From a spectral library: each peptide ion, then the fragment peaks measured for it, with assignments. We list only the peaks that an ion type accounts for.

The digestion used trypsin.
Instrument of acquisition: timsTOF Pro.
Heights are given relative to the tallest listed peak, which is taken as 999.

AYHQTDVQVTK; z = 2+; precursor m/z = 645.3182
248.161 : 128 y2
347.226 : 403 y3
354.150 : 139 b3-18
372.164 : 462 b3
444.202 : 145 int. QTDV
458.262 : 176 y4-17
475.288 : 139 y4
500.216 : 226 b4
528.269 : 471 y9(2+)
572.268 : 131 b10(2+)
574.353 : 204 y5
609.799 : 142 y10(2+)
610.303 : 153 y10(2+) M+1
636.311 : 226 prec-18(2+)
716.296 : 563 b6
790.421 : 999 y7
815.357 : 539 b7
901.465 : 417 y8-17
918.482 : 831 y8
943.426 : 188 b8
Match confidence: 99%